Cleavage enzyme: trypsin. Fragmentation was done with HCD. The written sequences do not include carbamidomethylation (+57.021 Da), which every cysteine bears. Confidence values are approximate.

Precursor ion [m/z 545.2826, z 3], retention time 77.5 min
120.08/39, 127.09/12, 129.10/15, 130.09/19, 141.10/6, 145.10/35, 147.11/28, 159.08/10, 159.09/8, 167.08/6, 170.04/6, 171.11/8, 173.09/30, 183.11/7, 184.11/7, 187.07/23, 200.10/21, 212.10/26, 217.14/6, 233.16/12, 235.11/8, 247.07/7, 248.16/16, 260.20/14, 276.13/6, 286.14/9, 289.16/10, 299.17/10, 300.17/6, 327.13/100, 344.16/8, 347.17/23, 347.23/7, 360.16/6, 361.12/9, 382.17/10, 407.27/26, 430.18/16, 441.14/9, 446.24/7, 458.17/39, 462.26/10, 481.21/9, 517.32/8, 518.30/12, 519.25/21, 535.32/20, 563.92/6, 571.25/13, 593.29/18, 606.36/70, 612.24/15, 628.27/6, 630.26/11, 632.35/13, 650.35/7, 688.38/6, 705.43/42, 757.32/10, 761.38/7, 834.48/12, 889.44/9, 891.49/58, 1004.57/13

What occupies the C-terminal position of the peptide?
Residue: lysine (K).

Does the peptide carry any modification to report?
No, none.

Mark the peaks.
147.11 y1, 260.20 y2, 407.27 y3, 535.32 y4, 606.36 y5, 705.43 y6, 834.48 y7, 891.49 y8, 173.09 b2, 630.26 b6, 129.10 y1-H2O, 130.09 y1-NH3, 517.32 y4-H2O, 518.30 y4-NH3, 481.21 b5-H2O, 612.24 b6-H2O, 145.10 a2, 159.08 int(GE-CO), 171.11 int(IG), 184.11 int(PN-CO), 187.07 int(GE), 200.10 int(AQ), 212.10 int(PN), 247.07 int(DM), 276.13 int(QF), 286.14 int(GEV), 299.17 int(VAQ), 327.13 int(PND), 347.17 int(AQF), 360.16 int(DMI), 361.12 int(NDM), 446.24 int(VAQF), 458.17 int(PNDM), 571.25 int(PNDMI), 628.27 int(PNDMIG), 120.08 imm F

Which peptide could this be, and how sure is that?
ATPNDMIGEVAQFIK
Confidence: confident

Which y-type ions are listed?
y1, y2, y3, y4, y5, y6, y7 and y8.

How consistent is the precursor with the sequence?
Referenced to the computed m/z of 545.2800, the error is +4.8 ppm.

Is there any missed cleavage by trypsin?
Count: 0.

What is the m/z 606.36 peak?
The ion y5 accounts for m/z 606.36: the last 5 residues (AQFIK), charge 1+.